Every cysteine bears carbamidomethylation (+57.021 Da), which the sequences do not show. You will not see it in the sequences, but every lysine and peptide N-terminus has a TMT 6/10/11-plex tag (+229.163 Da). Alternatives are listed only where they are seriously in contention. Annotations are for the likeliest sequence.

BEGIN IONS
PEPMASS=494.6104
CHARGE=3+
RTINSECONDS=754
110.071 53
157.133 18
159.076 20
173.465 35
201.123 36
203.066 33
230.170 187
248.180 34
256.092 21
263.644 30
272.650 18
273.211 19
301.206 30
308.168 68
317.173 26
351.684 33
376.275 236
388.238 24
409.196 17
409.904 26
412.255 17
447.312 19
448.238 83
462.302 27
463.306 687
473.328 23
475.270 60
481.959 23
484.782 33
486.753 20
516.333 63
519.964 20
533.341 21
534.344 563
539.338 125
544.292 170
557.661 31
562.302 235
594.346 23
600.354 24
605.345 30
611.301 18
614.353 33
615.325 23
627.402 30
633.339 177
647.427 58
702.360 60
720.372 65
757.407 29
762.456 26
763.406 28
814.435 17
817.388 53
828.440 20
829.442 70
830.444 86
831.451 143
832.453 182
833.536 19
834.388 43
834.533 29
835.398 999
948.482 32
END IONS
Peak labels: y1 +K = 376.275 | y2 +S = 463.306 | y3 +A = 534.344 | y4 +L = 647.427 | y5 +D = 762.456 | b1 +A = 301.206 | b2 +S = 388.238 | b3 +S = 475.270 | b4 +S = 562.302 | b5 +A = 633.339 | b6 +S = 720.372 | b7 +D = 835.398 | b8 +L = 948.482 | y3-H2O = 516.333 | y6-NH3 = 832.453 | b4-H2O = 544.292 | b5-H2O = 615.325 | b6-H2O = 702.360 | b7-H2O = 817.388 | a1 = 273.211 | a5 = 605.345 | int SA = 159.076 | int SD = 203.066 | tag ion = 230.170
Candidates:
1) ASSSASDLASK [very strong]
Modifications: only the fixed ones; Calculated monoisotopic mass: 1480.8139 Da; Precursor mass error: -3.0 ppm; Share of listed intensity explained: 73%; Backbone bonds with an ion: 10 of 10; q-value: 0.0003; Protein match: ATP synthase-like protein (CTHT_0058350, G0SCT4); Residues: 44-54; Measured neutral mass: 1480.809 Da; Order not shown by the fragments: none

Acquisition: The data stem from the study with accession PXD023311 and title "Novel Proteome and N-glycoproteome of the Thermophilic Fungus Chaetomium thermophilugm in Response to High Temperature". Source species: Thermochaetoides thermophila. Conditions of this sample: strain: CGMCC 3.17990; material: mycelium; medium: CCM medium; time: 3 days growth; temperature: 30, 50 and 55 °C mixed in one TMT set; fraction: 17. Cleavage enzyme: trypsin. Tandem mass spectra were obtained on Q Exactive Plus by means of HCD fragmentation.